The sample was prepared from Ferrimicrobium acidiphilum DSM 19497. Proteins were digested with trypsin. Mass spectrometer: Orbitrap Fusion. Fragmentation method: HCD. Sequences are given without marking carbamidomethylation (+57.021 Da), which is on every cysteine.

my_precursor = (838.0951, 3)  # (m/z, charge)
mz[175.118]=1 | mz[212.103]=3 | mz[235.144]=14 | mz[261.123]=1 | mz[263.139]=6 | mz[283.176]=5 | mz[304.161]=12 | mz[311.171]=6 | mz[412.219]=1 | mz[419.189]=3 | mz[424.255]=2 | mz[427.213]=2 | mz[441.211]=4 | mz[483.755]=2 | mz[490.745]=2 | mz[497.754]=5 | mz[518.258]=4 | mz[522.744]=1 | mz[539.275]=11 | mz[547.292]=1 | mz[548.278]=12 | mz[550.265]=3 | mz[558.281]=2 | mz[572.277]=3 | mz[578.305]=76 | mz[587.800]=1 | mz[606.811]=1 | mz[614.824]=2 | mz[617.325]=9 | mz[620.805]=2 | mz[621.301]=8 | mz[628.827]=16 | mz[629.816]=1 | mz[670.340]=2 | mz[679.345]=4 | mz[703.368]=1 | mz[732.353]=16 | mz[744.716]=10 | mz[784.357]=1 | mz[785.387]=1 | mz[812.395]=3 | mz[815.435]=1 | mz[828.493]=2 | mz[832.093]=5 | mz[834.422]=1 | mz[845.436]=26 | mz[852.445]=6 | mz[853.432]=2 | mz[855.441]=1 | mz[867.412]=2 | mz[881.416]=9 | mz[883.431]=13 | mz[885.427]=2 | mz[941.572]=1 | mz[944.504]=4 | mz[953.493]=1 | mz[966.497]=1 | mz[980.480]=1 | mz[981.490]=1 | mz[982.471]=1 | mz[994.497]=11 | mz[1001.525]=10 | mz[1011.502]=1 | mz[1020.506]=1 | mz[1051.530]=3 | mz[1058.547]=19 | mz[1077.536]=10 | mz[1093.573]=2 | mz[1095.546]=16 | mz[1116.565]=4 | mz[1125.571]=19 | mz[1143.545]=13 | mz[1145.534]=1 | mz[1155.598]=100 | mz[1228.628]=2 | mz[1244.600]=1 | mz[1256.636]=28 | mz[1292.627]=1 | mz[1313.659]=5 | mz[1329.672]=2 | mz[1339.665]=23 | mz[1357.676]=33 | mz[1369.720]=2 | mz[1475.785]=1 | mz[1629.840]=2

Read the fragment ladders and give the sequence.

The precursor, m/z 838.0951 with charge state 3+, has neutral mass 2511.263 Da.

Reading from the C-terminal end, the y series starts at water plus a proton (19.018):
y1 175.118: +156.100 = R
y2 304.161: +129.043 = E
y3 419.189: +115.028 = D
y4 518.258: +99.069 = V
y5 617.325: +99.067 = V
y6 732.353: +115.028 = D
y7 845.436: +113.083 = L/I
y8 944.504: +99.068 = V
y9 1001.525: +57.021 = G
y10 1058.547: +57.022 = G
y11 1155.598: +97.051 = P
y13 1369.720: +214.122 = a gap consistent with L/I + T
y15 1629.840: +260.120 = a gap consistent with L/I + M(+15.99), or P + Y
Last y ion to MH+: 882.43 = a gap that this step does not resolve

b series, N-terminal residue first, counted from a proton (1.007):
b2 263.139: +262.132 = a gap consistent with V + Y
b 812.395: +549.256 = a gap that this step does not resolve
b 883.431: +71.036 = A
b 980.480: +97.049 = P
b 1143.545: +163.065 = Y
b 1256.636: +113.091 = L/I
b 1357.676: +101.040 = T

Sequence with mass gaps: [262.132 Da][549.256 Da]APYLTPGGVLDVVDER. L is written for L/I.

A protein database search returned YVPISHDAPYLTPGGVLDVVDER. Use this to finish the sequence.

The gap of 262.132 is YV, calculated 262.132.
The gap of 549.256 is PISHD, calculated 549.255.
Total: 2511.265 Da calculated, 2511.263 Da from the precursor.

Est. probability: 0.99
Marked peaks: 175.118 [y1]; 212.103 [internal PGG]; 235.144 [a2]; 261.123 [internal PY]; 263.139 [b2]; 304.161 [y2]; 311.171 [internal PGGV]; 419.189 [y3]; 424.255 [internal PGGVL]; 490.745 [b9^2+]; 518.258 [y4]; 550.265 [internal PISHD]; 572.277 [b10^2+]; 578.305 [y11^2+]; 617.325 [y5]; 621.301 [internal PISHDA]; 670.340 [b12-H2O^2+]; 679.345 [b12^2+]; 732.353 [y6]; 812.395 [b7]; 815.435 [y15^2+]; 832.093 [prec-H2O^3+]; 834.422 [b16^2+]; 845.436 [y7]; 855.441 [a8]; 883.431 [b8]; 944.504 [y8]; 980.480 [b9]; 981.490 [b9 isotope]; 1001.525 [y9]; 1011.502 [y19-H2O^2+]; 1020.506 [y19^2+]; 1058.547 [y10]; 1116.565 [y21-H2O^2+]; 1125.571 [y21^2+]; 1143.545 [b10]; 1155.598 [y11]; 1228.628 [a11]; 1256.636 [b11]; 1339.665 [b12-H2O]; 1357.676 [b12]; 1369.720 [y13]; 1629.840 [y15]